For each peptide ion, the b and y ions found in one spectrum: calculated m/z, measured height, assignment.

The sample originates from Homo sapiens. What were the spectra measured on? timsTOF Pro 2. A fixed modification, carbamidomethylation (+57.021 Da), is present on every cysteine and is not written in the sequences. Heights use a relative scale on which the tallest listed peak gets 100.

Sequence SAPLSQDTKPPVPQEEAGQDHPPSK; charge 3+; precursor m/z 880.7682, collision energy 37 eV
[456.245,51] = b5
[659.854,46] = b13(2+)
[710.329,37] = y13(2+)
[856.916,18] = y16(2+)
[920.963,48] = y17(2+)
[936.453,43] = y9
[971.487,44] = y18(2+)
[1029.000,56] = y19(2+)
[1065.496,24] = y10
[1107.027,48] = b21(2+)
[1136.546,100] = y21(2+)
[1193.088,10] = y22(2+)
[1221.647,27] = b12
[1419.650,23] = y13

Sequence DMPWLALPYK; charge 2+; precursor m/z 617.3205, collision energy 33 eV
[407.229,60] = y3
[520.313,33] = y4
[530.207,24] = b4
[591.350,37] = y5
[704.434,100] = y6
[714.328,28] = b6
[890.513,47] = y7
[924.465,4] = b8
[987.566,35] = y8

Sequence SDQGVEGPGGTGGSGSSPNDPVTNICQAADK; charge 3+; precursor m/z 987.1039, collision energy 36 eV
[388.146,36] = b4
[487.215,32] = b5
[608.803,100] = y11(2+)
[616.257,51] = b6
[673.279,11] = b7
[771.865,34] = y14(2+)
[805.387,20] = y7
[815.380,45] = y15(2+)
[884.374,23] = b10
[919.430,10] = y8
[985.422,24] = b11
[987.945,43] = y20(2+)
[1020.478,38] = y9

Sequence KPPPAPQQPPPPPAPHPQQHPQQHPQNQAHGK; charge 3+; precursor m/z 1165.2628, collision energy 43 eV
[491.298,63] = b5
[716.409,52] = b7
[879.443,56] = y8
[930.454,23] = y16(2+)
[1175.614,100] = b22(2+)
[1634.817,9] = y30(2+)